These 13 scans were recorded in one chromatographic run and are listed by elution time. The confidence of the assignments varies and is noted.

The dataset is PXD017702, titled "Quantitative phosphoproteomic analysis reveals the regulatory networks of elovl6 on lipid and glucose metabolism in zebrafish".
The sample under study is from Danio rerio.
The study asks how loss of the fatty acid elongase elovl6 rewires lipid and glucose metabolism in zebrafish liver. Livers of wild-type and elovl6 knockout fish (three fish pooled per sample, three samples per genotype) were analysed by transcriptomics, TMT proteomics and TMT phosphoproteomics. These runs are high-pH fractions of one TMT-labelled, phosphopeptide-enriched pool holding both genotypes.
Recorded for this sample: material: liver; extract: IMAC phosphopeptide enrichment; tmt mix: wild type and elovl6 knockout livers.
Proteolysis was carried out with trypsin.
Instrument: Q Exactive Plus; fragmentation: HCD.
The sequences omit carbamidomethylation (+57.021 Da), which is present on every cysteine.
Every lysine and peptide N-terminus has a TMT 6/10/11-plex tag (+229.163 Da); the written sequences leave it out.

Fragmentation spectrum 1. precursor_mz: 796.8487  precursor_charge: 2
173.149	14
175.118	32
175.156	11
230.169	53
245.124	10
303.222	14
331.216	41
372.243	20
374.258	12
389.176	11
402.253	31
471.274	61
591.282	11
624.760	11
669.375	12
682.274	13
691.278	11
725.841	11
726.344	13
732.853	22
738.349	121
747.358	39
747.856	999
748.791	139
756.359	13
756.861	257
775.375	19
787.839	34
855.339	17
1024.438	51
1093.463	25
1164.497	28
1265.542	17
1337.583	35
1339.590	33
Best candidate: TAS(ph)GGGDFGGAGSSR [90%]
Annotated peaks:
175.118 y1
230.169 tag ion
245.124 y2-NH3
303.222 a1
331.216 b1
374.258 a2
389.176 y4-NH3
402.253 b2
471.274 b3-H3PO4
591.282 y7
738.349 y8
747.856 prec-H3PO4(2+)
787.839 prec-H2O(2+)
855.339 b7
1024.438 y12
1093.463 y13-H3PO4
1164.497 y14-H3PO4

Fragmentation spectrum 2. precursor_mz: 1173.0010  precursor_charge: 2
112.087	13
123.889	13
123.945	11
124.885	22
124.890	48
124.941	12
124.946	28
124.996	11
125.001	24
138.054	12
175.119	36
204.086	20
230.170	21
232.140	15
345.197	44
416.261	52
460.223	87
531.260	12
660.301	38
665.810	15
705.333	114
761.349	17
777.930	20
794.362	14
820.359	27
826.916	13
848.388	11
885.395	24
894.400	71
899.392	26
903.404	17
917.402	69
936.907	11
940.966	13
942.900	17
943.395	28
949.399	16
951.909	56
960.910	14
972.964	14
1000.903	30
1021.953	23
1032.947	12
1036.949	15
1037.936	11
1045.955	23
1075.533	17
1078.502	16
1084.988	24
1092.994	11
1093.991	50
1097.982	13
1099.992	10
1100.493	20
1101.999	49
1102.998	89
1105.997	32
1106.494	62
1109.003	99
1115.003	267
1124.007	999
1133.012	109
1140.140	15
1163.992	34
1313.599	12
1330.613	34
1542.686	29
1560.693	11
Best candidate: DDAETSS(ph)PQREDCEALGR [95%]
Annotated peaks:
112.087 imm R-NH3
175.119 y1
230.170 tag ion
232.140 y2
345.197 b1
416.261 y4
460.223 b2
531.260 b3
660.301 b4
665.810 y11(2+)
705.333 y6
761.349 b5
794.362 y14-H3PO4(2+)
820.359 y7
848.388 b6
894.400 y16-H3PO4(2+)
917.402 b7-H3PO4
943.395 y16(2+)
949.399 y8
1036.949 b17-H3PO4(2+)
1124.007 prec-H3PO4(2+)
1163.992 prec-H2O(2+)
1313.599 y11-NH3
1330.613 y11
1542.686 b12-H3PO4

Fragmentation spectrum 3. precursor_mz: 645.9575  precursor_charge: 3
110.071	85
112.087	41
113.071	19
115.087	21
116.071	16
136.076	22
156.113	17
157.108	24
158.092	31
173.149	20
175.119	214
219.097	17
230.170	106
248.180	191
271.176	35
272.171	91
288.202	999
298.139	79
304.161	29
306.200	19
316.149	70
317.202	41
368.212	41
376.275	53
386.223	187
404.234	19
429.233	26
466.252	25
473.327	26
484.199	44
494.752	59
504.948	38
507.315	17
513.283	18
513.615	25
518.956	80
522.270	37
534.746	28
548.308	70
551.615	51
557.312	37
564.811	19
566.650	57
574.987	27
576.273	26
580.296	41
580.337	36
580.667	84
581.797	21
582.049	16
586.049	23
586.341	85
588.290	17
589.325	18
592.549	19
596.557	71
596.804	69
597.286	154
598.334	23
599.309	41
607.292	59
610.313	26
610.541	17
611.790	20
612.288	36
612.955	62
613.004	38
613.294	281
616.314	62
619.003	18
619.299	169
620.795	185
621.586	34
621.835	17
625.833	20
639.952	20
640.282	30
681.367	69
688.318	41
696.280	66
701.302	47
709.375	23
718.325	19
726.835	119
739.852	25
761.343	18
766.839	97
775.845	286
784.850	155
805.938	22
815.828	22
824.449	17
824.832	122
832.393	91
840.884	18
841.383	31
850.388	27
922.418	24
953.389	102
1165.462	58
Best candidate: SS(ph)PDHDRPNMSDLR [99%]
Annotated peaks:
110.071 imm H
112.087 imm R-NH3
157.108 y1-H2O
158.092 y1-NH3
175.119 y1
230.170 tag ion
271.176 y2-NH3
288.202 y2
298.139 internal SDL-H2O
316.149 internal SDL
317.202 b1
386.223 b2-H3PO4
484.199 b2
494.752 y8(2+)
611.790 y10-H2O(2+)
612.288 y10-NH3(2+)
613.294 prec-H3PO4(3+)
620.795 y10(2+)
639.952 prec-H2O(3+)
640.282 prec-NH3(3+)
696.280 b4
718.325 internal PDHDRP
726.835 y12(2+)
761.343 y13-H3PO4(2+)
775.845 b12-H3PO4(2+)
815.828 b12-H2O(2+)
824.832 b12(2+)
832.393 y7
850.388 b6-H3PO4

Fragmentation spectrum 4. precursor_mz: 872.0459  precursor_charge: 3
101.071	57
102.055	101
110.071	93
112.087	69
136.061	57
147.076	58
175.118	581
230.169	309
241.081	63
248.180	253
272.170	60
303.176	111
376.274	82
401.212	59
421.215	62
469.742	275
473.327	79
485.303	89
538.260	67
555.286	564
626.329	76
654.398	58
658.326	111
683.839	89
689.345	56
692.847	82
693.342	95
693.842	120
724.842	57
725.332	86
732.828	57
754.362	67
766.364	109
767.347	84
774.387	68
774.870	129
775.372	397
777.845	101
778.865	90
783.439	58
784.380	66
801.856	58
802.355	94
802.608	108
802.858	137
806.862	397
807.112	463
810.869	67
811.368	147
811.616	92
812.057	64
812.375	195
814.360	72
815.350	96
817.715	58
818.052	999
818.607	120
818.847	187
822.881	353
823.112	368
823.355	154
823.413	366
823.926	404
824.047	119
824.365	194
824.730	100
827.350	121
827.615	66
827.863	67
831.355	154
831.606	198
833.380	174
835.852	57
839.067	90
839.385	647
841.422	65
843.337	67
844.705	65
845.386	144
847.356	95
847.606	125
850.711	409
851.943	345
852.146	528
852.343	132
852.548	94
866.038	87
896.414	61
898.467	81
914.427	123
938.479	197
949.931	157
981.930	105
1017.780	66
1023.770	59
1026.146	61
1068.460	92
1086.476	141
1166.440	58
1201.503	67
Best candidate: M(ox)LVEEDRNT(ph)DGDSQGSPGPER [85%]
Annotated peaks:
101.071 imm Q
102.055 imm E
112.087 imm R-NH3
175.118 y1
230.169 tag ion
401.212 y3
538.260 y5-NH3
555.286 y5
654.398 b4-CH4SO
658.326 b9-H3PO4(2+)
777.845 y15-H3PO4(2+)
783.439 b5-CH4SO
801.856 b12-H3PO4(2+)
802.355 b12-H3PO4(2+) 13C
802.858 b12-H3PO4(2+) 13C2
839.385 prec-H3PO4(3+)
845.386 b13-H3PO4(2+)
850.711 prec-CH4SO(3+)
866.038 prec-H2O(3+)
896.414 y9-H2O
898.467 b6-CH4SO
914.427 y9
1068.460 y11-H2O
1086.476 y11
1201.503 y12

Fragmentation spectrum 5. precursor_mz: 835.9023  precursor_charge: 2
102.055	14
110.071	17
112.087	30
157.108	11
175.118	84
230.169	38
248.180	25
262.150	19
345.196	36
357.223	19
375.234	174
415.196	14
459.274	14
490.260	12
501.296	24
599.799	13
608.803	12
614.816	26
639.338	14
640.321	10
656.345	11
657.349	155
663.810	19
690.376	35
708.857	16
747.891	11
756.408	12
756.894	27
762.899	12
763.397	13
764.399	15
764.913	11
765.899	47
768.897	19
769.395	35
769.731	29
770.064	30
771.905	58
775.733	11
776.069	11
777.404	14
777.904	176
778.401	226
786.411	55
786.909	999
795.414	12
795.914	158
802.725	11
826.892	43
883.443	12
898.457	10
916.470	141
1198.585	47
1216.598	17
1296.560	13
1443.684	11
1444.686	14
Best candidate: DRSS(ph)PESLDLSR [95%]; or DRS(ph)SPESLDLSR [5%]
Annotated peaks (top candidate):
102.055 imm E
112.087 imm R-NH3
157.108 y1-H2O
175.118 y1
230.169 tag ion
262.150 y2
345.196 b1
357.223 y3-H2O
375.234 y3
490.260 y4
501.296 b2
599.799 b9-H3PO4(2+)
614.816 y11-H3PO4(2+)
657.349 b4-H3PO4
663.810 y11(2+)
690.376 y6
786.909 prec-H3PO4(2+)
826.892 prec-H2O(2+)
883.443 b6-H3PO4
898.457 y8-H2O
916.470 y8
1198.585 b9-H3PO4
1296.560 b9

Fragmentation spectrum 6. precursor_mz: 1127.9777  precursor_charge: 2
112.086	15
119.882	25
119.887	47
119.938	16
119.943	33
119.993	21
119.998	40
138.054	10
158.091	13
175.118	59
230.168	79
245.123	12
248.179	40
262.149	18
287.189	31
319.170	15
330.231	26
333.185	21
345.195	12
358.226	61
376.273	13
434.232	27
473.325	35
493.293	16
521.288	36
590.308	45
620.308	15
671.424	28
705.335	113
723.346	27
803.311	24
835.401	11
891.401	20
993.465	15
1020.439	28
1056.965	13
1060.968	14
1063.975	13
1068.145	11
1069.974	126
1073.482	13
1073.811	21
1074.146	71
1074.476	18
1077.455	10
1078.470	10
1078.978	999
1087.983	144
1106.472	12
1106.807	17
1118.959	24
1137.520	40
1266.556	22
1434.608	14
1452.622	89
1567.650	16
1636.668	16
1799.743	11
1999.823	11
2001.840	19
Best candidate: GAYS(ph)DGEEGSSAQSWTASR [99%]
Annotated peaks:
112.086 imm R-NH3
158.091 y1-NH3
175.118 y1
230.168 tag ion
245.123 y2-NH3
262.149 y2
287.189 b1
330.231 a2
333.185 y3
358.226 b2
434.232 y4
493.293 a3
521.288 b3
590.308 b4-H3PO4
620.308 y5
705.335 b5-H3PO4
803.311 b5
835.401 y7
891.401 b7-H3PO4
993.465 y9
1020.439 b8-H3PO4
1077.455 b9-H3PO4
1078.978 prec-H3PO4(2+)
1118.959 prec-H2O(2+)
1137.520 y11
1266.556 y12
1434.608 y14-H2O
1452.622 y14
1567.650 y15
1636.668 y16-H3PO4
1799.743 y17-H3PO4

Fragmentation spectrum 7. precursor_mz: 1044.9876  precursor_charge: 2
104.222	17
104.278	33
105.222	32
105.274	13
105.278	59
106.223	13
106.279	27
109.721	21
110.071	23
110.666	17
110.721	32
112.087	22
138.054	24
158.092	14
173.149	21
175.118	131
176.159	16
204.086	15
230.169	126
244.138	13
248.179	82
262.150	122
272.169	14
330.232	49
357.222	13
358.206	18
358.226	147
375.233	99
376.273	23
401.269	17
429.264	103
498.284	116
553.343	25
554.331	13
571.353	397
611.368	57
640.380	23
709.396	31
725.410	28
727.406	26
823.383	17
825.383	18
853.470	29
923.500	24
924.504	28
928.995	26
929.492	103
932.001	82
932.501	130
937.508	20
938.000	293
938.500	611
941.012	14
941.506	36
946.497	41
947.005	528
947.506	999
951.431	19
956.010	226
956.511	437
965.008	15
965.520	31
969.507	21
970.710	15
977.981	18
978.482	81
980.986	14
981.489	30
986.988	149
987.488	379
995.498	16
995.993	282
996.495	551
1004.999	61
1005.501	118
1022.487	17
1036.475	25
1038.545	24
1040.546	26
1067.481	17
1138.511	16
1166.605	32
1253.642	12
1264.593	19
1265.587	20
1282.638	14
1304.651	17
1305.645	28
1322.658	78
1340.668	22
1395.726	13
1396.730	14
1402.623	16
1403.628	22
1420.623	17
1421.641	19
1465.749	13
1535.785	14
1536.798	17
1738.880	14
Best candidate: QAS(ph)LNQANQSS(ph)PVLSR [98%]
Annotated peaks:
112.087 imm R-NH3
158.092 y1-NH3
175.118 y1
230.169 tag ion
244.138 y2-H2O
262.150 y2
330.232 a1
357.222 y3-H2O
358.206 y3-NH3
358.226 b1
375.233 y3
401.269 a2
429.264 b2
498.284 b3-H3PO4
553.343 y5-H2O
554.331 y5-NH3
571.353 y5
611.368 b4-H3PO4
640.380 y6-H3PO4
725.410 b5-H3PO4
727.406 y7-H3PO4
823.383 b5
825.383 y7
853.470 b6-H3PO4
924.504 b7-H3PO4
969.507 y9-H3PO4
995.993 prec-H3PO4(2+)
996.495 prec-H3PO4(2+) 13C
1022.487 b7
1036.475 prec-NH3(2+)
1038.545 b8-H3PO4
1040.546 y10-H3PO4
1067.481 y9
1138.511 y10
1166.605 b9-H3PO4
1253.642 b10-H3PO4
1264.593 b9
1265.587 b9 13C
1282.638 y12-H3PO4
1395.726 y13-H3PO4
1396.730 y13-H3PO4 13C
1420.623 b11-H3PO4

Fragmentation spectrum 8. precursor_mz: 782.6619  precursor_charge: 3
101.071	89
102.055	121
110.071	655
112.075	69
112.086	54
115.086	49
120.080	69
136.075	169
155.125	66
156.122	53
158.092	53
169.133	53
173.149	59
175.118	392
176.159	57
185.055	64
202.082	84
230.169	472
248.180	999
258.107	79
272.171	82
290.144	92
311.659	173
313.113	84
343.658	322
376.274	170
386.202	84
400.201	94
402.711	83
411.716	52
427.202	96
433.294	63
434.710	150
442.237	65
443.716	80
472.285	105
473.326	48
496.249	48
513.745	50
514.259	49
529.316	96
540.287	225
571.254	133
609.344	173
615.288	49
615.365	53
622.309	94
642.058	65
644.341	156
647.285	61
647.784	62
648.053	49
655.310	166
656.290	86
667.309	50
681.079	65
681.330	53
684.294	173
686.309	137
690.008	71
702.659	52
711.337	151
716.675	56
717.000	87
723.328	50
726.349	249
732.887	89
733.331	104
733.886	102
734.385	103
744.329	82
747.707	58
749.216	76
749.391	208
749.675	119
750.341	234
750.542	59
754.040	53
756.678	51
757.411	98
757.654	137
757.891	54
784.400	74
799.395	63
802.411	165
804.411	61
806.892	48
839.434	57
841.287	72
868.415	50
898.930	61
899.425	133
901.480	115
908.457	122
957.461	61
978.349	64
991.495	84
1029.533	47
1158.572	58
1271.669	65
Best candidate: M(ox)HGDLSAS(ph)DTS(ph)LADLHDR [80%]; or M(ox)HGDLS(ph)ASDTS(ph)LADLHDR [10%]
Annotated peaks (top candidate):
110.071 imm H
112.086 imm R-NH3
158.092 y1-NH3
175.118 y1
230.169 tag ion
290.144 y2
343.658 b4(2+)
400.201 b5(2+)
427.202 y3
434.710 b6-H2O(2+)
443.716 b6(2+)
496.249 b2-H2O
513.745 b8-H3PO4(2+)
514.259 b2
540.287 y4
571.254 b9-H3PO4(2+)
622.309 b4-CH4SO
655.310 y5
686.309 b4
726.349 y6
799.395 b5
839.434 y7
868.415 b6-H2O
908.457 y8-H3PO4
957.461 b7

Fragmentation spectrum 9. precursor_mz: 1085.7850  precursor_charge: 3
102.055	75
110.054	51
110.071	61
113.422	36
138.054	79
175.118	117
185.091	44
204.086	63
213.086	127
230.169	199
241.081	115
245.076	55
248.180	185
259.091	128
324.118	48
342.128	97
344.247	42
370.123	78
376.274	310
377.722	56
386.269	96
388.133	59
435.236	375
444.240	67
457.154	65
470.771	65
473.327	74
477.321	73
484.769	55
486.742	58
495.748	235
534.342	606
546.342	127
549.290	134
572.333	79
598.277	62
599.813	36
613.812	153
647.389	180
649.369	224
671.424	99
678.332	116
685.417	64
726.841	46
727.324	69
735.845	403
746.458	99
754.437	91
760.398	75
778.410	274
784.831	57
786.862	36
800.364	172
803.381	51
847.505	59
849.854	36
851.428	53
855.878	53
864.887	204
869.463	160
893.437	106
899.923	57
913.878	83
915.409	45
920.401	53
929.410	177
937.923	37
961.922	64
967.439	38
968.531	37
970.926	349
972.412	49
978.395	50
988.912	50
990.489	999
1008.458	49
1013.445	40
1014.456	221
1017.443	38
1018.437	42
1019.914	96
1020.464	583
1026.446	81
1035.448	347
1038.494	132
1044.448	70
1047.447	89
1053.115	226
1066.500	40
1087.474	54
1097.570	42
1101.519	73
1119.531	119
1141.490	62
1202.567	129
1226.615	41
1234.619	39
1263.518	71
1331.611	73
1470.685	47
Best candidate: RGELS(ph)DVEEEDEEET(ph)EPDEDGTK [99%]
Annotated peaks:
102.055 imm E
185.091 internal PD-CO
213.086 internal PD
230.169 tag ion
241.081 internal EE-H2O
245.076 internal ED
259.091 internal EE
324.118 internal EPD-H2O
342.128 internal EPD
370.123 internal EEE-H2O
376.274 y1
377.722 b5-H3PO4(2+)
386.269 b1
388.133 internal EEE
435.236 b6-H3PO4(2+)
457.154 internal PDED
477.321 y2
484.769 b7-H3PO4(2+)
486.742 y7-H2O(2+)
495.748 y7(2+)
534.342 y3
549.290 b8-H3PO4(2+)
572.333 b3
598.277 b8(2+)
613.812 b9-H3PO4(2+)
649.369 y4
678.332 b10-H3PO4(2+)
685.417 b4
727.324 b10(2+)
735.845 b11-H3PO4(2+)
754.437 b5-H3PO4
760.398 y5-H2O
778.410 y5
784.831 b11(2+)
800.364 b12-H3PO4(2+)
864.887 b13-H3PO4(2+)
869.463 b6-H3PO4
893.437 y6
913.878 b13(2+)
929.410 b14-H3PO4(2+)
967.439 b6
968.531 b7-H3PO4
978.395 b14(2+)
990.489 y7
1019.914 b15-H3PO4(2+)
1053.115 prec-H3PO4(3+)
1066.500 b7
1097.570 b8-H3PO4
1101.519 y8-H2O
1119.531 y8
1202.567 y9-H3PO4
1226.615 b9-H3PO4
1331.611 y10-H3PO4
1470.685 b11-H3PO4

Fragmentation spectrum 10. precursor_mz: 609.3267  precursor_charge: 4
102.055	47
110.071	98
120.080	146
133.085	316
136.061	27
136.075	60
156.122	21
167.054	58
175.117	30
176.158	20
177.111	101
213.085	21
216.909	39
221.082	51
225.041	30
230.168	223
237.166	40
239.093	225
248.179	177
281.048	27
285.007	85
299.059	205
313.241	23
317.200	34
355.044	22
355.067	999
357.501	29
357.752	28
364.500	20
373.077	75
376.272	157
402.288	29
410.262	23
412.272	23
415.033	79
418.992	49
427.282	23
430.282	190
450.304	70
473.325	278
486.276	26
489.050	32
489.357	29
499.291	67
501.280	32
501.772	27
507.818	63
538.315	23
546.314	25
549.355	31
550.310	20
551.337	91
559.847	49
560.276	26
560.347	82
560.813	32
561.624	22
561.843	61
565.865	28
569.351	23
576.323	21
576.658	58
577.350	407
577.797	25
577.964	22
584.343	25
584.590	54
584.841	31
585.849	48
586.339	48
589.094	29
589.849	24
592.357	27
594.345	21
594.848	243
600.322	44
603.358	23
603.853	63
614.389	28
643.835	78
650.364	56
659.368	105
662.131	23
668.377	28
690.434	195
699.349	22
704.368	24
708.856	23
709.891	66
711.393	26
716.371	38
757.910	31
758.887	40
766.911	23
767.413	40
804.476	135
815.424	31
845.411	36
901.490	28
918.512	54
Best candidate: SIFLNNTESSDKS(ph)PK [99%]
Annotated peaks:
102.055 imm E
120.080 imm F
230.168 tag ion
237.166 y2(2+)
317.200 b1
376.272 y1
402.288 a2
412.272 b2-H2O
430.282 b2
450.304 y4-H3PO4(2+)
473.325 y2
499.291 y4(2+)
507.818 y5-H3PO4(2+)
549.355 a3
551.337 y6-H3PO4(2+)
577.350 b3
594.848 y7-H3PO4(2+)
600.322 y6(2+)
643.835 y7(2+)
659.368 y8-H3PO4(2+)
690.434 b4
699.349 y8-H2O(2+)
709.891 y9-H3PO4(2+)
758.887 y9(2+)
766.911 y10-H3PO4(2+)
767.413 y10-H3PO4(2+) 13C
804.476 b5
901.490 b6-NH3
918.512 b6

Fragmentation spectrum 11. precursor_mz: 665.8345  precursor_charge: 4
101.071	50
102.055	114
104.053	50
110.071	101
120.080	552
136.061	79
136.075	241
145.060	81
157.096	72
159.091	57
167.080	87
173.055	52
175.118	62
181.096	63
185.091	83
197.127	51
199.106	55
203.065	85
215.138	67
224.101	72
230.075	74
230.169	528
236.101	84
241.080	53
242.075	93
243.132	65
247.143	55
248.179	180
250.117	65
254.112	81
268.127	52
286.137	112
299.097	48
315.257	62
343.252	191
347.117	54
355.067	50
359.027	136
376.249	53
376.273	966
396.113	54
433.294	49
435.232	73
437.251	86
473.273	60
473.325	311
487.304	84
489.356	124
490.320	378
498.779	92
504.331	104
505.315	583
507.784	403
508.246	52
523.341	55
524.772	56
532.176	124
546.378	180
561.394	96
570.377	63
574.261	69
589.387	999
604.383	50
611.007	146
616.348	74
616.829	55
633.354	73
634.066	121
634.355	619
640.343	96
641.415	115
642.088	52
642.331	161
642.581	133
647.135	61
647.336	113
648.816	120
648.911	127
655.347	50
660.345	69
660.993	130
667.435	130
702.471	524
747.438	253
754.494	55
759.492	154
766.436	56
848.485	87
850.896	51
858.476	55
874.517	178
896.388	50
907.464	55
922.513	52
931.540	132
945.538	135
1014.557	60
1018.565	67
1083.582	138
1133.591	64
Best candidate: IFVIGDGSDSGSPSS(ph)PTLEEK [90%]; or IFVIGDGSDSGS(ph)PSSPTLEEK [5%]
Annotated peaks (top candidate):
102.055 imm E
120.080 imm F
145.060 internal GS
157.096 internal SP-CO
167.080 internal SP-H2O
173.055 internal GD
181.096 internal PT-H2O
185.091 internal SP
197.127 internal TL-H2O
199.106 internal PT
203.065 internal SD
215.138 internal TL
230.075 internal GDG
230.169 tag ion
243.132 internal LE
247.143 internal FV
286.137 internal IGD
315.257 a1
343.252 b1
347.117 internal GSDS
376.273 y1
473.273 y6(2+)
487.304 y2-H2O
490.320 b2
505.315 y2
507.784 y7-H3PO4(2+)
561.394 a3
589.387 b3
616.348 y3-H2O
634.355 y3
648.816 y9(2+)
702.471 b4
747.438 y4
759.492 b5
848.485 y5
874.517 b6
931.540 b7
945.538 y6
1014.557 y7-H3PO4
1018.565 b8
1133.591 b9

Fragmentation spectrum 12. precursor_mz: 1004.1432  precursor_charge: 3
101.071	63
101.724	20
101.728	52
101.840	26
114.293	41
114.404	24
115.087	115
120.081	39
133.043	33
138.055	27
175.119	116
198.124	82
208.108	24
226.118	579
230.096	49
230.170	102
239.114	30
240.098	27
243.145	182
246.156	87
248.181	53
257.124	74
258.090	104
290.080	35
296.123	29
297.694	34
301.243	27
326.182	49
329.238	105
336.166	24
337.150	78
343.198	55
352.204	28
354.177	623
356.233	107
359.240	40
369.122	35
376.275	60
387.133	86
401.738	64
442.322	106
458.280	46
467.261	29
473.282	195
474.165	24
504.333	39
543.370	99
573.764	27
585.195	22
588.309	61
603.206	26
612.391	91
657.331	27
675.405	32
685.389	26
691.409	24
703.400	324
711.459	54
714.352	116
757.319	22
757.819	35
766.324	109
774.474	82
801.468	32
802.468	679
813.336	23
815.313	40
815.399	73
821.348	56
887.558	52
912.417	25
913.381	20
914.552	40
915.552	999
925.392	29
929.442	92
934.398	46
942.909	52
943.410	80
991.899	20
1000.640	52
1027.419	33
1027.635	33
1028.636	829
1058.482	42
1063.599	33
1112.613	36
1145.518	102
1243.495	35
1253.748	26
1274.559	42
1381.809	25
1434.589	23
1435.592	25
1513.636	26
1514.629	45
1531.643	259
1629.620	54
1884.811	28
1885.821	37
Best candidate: VLTCVLLPQQPCESENTGS(ph)DNLAR [98%]
Annotated peaks:
101.071 imm Q
133.043 imm C(cam)
175.119 y1
198.124 internal PQ-CO
226.118 internal PQ
230.096 internal PC-CO
230.170 tag ion
246.156 y2
257.124 internal QQ
258.090 internal PC
290.080 internal CE
301.243 a1
329.238 b1
354.177 internal PQQ
359.240 y3
369.122 internal PCE-H2O
387.133 internal PCE
442.322 b2
467.261 internal LPQQ
473.282 y4
474.165 internal PCES
543.370 b3
588.309 y5
603.206 internal PCESE
657.331 y6-H3PO4
675.405 a4
685.389 b4-H2O
703.400 b4
714.352 y7-H3PO4
766.324 y14-H3PO4(2+)
774.474 a5
802.468 b5
815.313 y14(2+)
815.399 y8-H3PO4
887.558 a6
913.381 y8
915.552 b6
929.442 y9-H3PO4
942.909 y17-H3PO4(2+)
943.410 y17-H3PO4(2+) 13C
991.899 y17(2+)
1000.640 a7
1027.419 y9
1028.636 b7
1058.482 y10-H3PO4
1145.518 y11-H3PO4
1243.495 y11
1253.748 b9
1274.559 y12-H3PO4
1381.809 b10
1434.589 y13-H3PO4
1435.592 y13-H3PO4 13C
1531.643 y14-H3PO4
1629.620 y14
1884.811 y17-H3PO4
1885.821 y17-H3PO4 13C

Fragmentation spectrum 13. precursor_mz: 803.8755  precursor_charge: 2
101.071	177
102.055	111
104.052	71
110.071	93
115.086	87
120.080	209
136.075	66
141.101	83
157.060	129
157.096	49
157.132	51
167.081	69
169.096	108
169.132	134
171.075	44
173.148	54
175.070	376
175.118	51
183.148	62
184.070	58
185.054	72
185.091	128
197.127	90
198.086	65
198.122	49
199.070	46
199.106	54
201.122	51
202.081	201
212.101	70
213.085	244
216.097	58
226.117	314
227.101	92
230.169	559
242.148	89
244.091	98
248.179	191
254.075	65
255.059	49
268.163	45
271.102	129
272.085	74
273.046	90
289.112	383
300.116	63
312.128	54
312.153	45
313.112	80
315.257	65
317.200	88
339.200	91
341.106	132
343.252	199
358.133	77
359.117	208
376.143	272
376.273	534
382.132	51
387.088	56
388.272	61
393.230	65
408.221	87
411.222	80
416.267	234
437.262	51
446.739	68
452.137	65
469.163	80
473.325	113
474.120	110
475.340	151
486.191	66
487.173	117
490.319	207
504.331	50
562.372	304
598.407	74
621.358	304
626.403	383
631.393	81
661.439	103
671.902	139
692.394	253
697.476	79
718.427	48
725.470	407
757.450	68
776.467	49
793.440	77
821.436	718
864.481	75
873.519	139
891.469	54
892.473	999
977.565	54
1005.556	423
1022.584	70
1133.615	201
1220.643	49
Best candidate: LFMAEALQSNS(ph)S [70%]; or LFMAEALQSNSS(ph) [25%]
Annotated peaks (top candidate):
101.071 imm Q
102.055 imm E
104.052 imm M
120.080 imm F
175.070 y2-H3PO4
230.169 tag ion
273.046 y2
289.112 y3-H3PO4
315.257 a1
343.252 b1
376.143 y4-H3PO4
387.088 y3
474.120 y4
490.319 b2
621.358 b3
692.394 b4
793.440 a5
821.436 b5
864.481 a6
892.473 b6
977.565 a7
1005.556 b7
1133.615 b8
1220.643 b9